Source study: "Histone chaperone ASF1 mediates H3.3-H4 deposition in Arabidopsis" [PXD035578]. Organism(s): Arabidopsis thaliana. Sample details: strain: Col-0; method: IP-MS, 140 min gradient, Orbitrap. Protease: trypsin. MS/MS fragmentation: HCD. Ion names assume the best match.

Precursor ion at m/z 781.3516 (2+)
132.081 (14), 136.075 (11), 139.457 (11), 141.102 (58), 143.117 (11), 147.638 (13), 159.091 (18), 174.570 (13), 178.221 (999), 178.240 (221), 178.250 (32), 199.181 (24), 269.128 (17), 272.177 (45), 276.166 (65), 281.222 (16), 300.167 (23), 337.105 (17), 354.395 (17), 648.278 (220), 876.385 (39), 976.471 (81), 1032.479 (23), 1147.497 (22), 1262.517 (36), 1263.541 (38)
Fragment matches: 276.166 = y2 +TR | 648.278 = y5 +PC(cam)D | 876.385 = y7 +ID | 1032.479 = y9 +GV | 1147.497 = y10 +D | 1262.517 = y11 +D | 300.167 = b2 +LW | 272.177 = a2 | 159.091 = imm(W)
Proposed sequence: LWDDGVIDPC(cam)DTR - 99%
Modified residues: carbamidomethylation on C10; Calculated monoisotopic mass: 1560.6879 Da; Precursor error: +0.5 ppm; Bond coverage: 6 of 12; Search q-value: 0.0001; Residues whose order the peaks leave open: L1-W2, G5-V6, I7-D8, P9-D11, T12-R13